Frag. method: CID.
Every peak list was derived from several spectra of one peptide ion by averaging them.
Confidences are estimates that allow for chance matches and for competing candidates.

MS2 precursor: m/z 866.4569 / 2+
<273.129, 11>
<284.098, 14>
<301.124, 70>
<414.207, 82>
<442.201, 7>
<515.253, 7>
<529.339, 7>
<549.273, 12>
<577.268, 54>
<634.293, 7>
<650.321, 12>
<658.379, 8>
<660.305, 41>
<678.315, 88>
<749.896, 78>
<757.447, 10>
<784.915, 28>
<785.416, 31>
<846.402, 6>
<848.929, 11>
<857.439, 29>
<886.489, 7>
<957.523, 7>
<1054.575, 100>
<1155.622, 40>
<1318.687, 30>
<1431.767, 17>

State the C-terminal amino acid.
That is arginine (R).

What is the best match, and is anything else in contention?
YHLYTPAEVEAVIAR (prob. 0.99)

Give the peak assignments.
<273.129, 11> [a2]
<284.098, 14> [none]
<301.124, 70> [b2]
<414.207, 82> [b3]
<442.201, 7> [none]
<515.253, 7> [int. HLYT]
<529.339, 7> [y5]
<549.273, 12> [a4]
<577.268, 54> [b4]
<634.293, 7> [none]
<650.321, 12> [a5]
<658.379, 8> [y6]
<660.305, 41> [b5-H2O]
<678.315, 88> [b5]
<749.896, 78> [none]
<757.447, 10> [y7]
<784.915, 28> [y14++]
<785.416, 31> [y14++ isotope]
<846.402, 6> [b7]
<848.929, 11> [none]
<857.439, 29> [p-H2O++]
<886.489, 7> [y8]
<957.523, 7> [y9]
<1054.575, 100> [y10]
<1155.622, 40> [y11]
<1318.687, 30> [y12]
<1431.767, 17> [y13]

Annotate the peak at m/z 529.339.
The peak at m/z 529.339 belongs to y5, i.e. the last 5 residues (AVIAR), charge 1+.

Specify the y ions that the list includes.
y5, y6, y7, y8, y9, y10, y11, y12, y13 and y14.

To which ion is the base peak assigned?
m/z 1054.575 is assigned as y10, that is, the last 10 residues (PAEVEAVIAR), charge 1+.

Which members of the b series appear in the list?
b2, b3, b4, b5 and b7.